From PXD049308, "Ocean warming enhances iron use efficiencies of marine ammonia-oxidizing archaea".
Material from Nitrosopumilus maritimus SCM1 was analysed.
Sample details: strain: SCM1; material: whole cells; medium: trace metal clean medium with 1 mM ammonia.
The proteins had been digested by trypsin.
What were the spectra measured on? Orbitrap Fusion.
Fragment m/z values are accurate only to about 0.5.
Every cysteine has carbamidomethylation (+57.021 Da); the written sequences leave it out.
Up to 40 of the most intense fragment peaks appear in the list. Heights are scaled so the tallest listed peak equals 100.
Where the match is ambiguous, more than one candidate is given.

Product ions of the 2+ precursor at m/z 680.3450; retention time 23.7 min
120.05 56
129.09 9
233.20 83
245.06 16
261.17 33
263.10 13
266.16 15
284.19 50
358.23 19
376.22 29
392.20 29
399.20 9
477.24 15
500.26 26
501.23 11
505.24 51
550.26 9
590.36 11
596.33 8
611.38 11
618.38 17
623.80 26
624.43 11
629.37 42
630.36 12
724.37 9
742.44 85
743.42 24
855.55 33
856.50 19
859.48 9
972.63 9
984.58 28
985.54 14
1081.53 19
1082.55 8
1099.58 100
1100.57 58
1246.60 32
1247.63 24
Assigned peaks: {"y(2)": 284.19, "y(3)": 399.20, "y(4)": 500.26, "y(5)": 629.37, "y(6)": 742.44, "y(7)": 855.55, "y(8)": 984.58, "y(9)": 1099.58, "y(9)^2": 550.26, "y(10)": 1246.60, "y(10)^2": 623.80, "b(2)": 261.17, "b(3)": 376.22, "b(4)": 505.24, "b(5)": 618.38, "y(1)-H2O": 129.09, "y(2)-H2O": 266.16, "y(5)-H2O": 611.38, "y(6)-H2O": 724.37, "y(9)-H2O": 1081.53, "b(3)-H2O": 358.23, "a(2)": 233.20, "a(4)": 477.24, "a(5)": 590.36, "imm. F": 120.05, "y(4) M+1": 501.23, "y(5) M+1": 630.36, "y(6) M+1": 743.42, "y(7) M+1": 856.50, "y(8) M+1": 985.54, "y(9) M+1": 1100.57, "y(10) M+1": 1247.63}
Call: IFDEIIETDHK
Chance of being right: 99%
Modified residues: none; Formula: C61H94N14O21; Intensity explained: 90%; Backbone bonds with an ion: 9 of 10; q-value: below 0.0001; Species: Nitrosopumilus maritimus